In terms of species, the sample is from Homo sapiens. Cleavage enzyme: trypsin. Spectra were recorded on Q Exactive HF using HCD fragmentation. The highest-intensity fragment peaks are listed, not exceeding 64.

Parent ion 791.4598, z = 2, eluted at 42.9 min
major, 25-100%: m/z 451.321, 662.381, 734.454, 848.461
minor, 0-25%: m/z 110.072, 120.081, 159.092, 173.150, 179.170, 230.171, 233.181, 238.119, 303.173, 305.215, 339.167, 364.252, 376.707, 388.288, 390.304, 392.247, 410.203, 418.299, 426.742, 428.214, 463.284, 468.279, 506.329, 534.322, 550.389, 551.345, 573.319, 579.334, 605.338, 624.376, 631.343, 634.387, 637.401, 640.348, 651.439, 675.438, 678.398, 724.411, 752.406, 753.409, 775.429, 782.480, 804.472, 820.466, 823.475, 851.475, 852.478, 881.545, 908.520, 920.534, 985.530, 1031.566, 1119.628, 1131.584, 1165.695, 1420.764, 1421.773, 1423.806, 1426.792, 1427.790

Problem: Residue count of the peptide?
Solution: 8 residues.

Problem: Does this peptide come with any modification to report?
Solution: Yes, it bears a TMTpro tag on the N-terminus and a TMTpro tag on K8.

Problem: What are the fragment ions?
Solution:
y3	734.454
b4	662.381
y1	451.321
b5	848.461
a5	820.466
b3	534.322
whole tag	305.215
b1	392.247
y4	920.534
b2	463.284
a4	634.387
y2	637.401
a3	506.329
immonium W	159.092
b7	1131.584
y5-NH3	1031.566
a1	364.252
y6	1119.628

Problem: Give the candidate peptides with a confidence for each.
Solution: [TMTpro]-SAAQWPWK[TMTpro], 99%

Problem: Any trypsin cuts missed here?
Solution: No site was missed.

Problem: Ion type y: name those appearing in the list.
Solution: y1, y2, y3, y4 and y6.